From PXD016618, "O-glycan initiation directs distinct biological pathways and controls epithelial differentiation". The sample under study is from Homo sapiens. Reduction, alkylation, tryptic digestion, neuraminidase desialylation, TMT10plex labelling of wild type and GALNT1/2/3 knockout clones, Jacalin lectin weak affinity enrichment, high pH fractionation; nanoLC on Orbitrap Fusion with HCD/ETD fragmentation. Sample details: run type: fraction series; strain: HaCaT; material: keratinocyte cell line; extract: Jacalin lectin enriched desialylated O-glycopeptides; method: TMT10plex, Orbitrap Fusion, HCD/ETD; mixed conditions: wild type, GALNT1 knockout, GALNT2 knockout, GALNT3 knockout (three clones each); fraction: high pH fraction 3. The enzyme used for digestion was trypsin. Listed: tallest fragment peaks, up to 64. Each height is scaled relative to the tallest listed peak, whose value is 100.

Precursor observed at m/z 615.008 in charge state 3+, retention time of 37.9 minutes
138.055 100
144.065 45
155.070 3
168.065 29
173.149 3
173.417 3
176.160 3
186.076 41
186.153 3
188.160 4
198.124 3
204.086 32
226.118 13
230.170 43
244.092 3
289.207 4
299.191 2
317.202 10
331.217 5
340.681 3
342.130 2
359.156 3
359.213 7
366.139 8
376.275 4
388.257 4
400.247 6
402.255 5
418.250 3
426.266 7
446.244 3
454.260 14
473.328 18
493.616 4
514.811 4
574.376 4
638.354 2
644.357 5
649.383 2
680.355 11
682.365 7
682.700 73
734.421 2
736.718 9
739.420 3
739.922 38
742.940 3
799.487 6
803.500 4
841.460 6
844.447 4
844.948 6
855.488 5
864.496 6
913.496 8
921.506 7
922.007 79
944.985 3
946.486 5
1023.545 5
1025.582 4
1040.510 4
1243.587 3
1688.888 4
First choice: [TMT6plex]-ESK[TMT6plex]PQAGTARPQD (75%)
Ion assignments:
138.055 100 ?
144.065 45 ?
155.070 3 ?
168.065 29 ?
173.149 3 ?
173.417 3 ?
176.160 3 ?
186.076 41 ?
186.153 3 ?
188.160 4 ?
198.124 3 ?
204.086 32 ?
226.118 13 ?
230.170 43 cleaved tag
244.092 3 y2-18
289.207 4 ?
299.191 2 ?
317.202 10 ?
331.217 5 a1
340.681 3 ?
342.130 2 y3-17
359.156 3 y3
359.213 7 b1
366.139 8 ?
376.275 4 ?
388.257 4 ?
400.247 6 ?
402.255 5 b3^2
418.250 3 a2
426.266 7 ?
446.244 3 b2
454.260 14 ?
473.328 18 ?
493.616 4 ?
514.811 4 b5^2
574.376 4 ?
638.354 2 ?
644.357 5 ?
649.383 2 ?
680.355 11 ?
682.365 7 ?
682.700 73 ?
734.421 2 b10-17^2
736.718 9 ?
739.420 3 ?
739.922 38 ?
742.940 3 ?
799.487 6 ?
803.500 4 b3
841.460 6 ?
844.447 4 ?
844.948 6 ?
855.488 5 b12^2
864.496 6 ?
913.496 8 ?
921.506 7 ?
922.007 79 parent^2
944.985 3 ?
946.486 5 ?
1023.545 5 ?
1025.582 4 ?
1040.510 4 y10
1243.587 3 ?
1688.888 4 ?